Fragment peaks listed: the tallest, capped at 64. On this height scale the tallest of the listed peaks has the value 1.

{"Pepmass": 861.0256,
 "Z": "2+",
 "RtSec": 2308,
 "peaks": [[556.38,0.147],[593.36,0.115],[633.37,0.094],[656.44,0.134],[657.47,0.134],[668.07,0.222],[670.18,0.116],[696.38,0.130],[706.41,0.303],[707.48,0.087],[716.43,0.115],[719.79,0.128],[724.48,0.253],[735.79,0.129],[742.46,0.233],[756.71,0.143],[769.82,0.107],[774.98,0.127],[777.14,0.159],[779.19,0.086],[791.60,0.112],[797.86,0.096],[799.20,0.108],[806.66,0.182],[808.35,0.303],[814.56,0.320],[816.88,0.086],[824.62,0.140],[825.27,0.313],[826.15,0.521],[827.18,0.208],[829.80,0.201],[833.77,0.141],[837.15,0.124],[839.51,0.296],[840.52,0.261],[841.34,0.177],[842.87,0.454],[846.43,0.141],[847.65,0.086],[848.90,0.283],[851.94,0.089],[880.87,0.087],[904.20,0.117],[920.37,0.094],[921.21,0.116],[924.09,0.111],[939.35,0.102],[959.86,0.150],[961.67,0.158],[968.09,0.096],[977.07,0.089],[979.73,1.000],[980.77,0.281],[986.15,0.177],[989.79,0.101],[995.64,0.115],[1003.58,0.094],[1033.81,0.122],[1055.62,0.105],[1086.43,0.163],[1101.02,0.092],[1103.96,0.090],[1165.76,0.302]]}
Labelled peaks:
656.44: y6
979.73: y9 +PIL
1165.76: y11 +SV
556.38: b5
742.46: b7 +SV
839.51: b8 +P
961.67: y9-H2O
724.48: b7-H2O
980.77: y9 M+1
Proposed sequence: ILDTISVPILGPIIEK (0.90)
Bonds covered: 4 of 15
Measured neutral mass: 1720.037 Da
Stretches of unproven order: I1-I5, S6-V7, G11-K16

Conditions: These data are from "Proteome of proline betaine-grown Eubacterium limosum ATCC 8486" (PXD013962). Taxonomy: Eubacterium limosum. Conditions of this sample: strain: ATCC 8486; material: cells; medium: defined medium with 50 mM proline betaine; treatment: growth substrate proline betaine. Protease used: trypsin. Acquisition instrument: Orbitrap Fusion. The fragment scans are low resolution (about ±0.5 m/z).